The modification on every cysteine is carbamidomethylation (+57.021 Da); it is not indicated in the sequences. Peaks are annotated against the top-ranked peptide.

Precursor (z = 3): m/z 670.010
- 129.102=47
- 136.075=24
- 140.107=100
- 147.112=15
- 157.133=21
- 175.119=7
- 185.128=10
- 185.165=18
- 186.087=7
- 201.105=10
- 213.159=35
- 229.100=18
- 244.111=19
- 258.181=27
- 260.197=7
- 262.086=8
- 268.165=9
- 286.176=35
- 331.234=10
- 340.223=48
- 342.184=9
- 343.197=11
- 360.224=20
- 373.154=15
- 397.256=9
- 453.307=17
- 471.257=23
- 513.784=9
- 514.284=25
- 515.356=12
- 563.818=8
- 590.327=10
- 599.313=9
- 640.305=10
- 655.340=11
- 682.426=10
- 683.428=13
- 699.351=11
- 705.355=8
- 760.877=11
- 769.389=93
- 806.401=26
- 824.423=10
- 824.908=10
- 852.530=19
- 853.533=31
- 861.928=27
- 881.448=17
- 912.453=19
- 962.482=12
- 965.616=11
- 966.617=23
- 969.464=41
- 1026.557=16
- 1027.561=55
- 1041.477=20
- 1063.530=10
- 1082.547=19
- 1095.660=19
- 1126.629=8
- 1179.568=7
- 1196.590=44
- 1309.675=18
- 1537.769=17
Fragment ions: 147.112 is y1 +K, 590.327 is y5, 705.355 is y6 +D, 806.401 is y7 +T, 969.464 is y8 +Y, 1082.547 is y9 +L, 1196.590 is y10 +N, 1309.675 is y11 +I, 655.340 is y11²⁺, 1537.769 is y13 +PM, 769.389 is y13²⁺, 861.928 is y15²⁺ +GQ, 912.453 is y16²⁺ +T, 286.176 is b2 +K[Propionyl]T, 343.197 is b3 +G, 471.257 is b4 +Q, 699.351 is b6 +PM, 129.102 is y1-H2O, 1179.568 is y10-NH3, 760.877 is y13-NH3²⁺, 824.908 is y14-NH3²⁺, 268.165 is b2-H2O, 157.133 is a1, 258.181 is a2, 186.087 is GQ internal, 201.105 is PM-CO internal, 229.100 is PM internal, 342.184 is PMI internal, 136.075 is Y immonium
Candidates, best first:
#1 K[Propionyl]TGQPMINLYTDRETGK | more likely than not
#2 [Propionyl]-KTGQPMINLYTDRETGK | less likely
Protein match: RNA-binding protein FUS (FUS, P35637); Taxon: Homo sapiens; Observed mass: 2007.008 Da

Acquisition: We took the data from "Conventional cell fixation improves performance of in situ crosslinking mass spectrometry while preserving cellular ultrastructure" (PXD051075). Organisms in this study: Escherichia coli and Homo sapiens. The sample: strain: A549; material: cells; treatment: 4% formaldehyde fixation; dose: 1 mM labeling reagent; time: 30 min labeling; medium: Ham's F-12K with 10% FBS. The peptides result from digestion with trypsin. Mass spectrometer Orbitrap Eclipse, fragmentation HCD.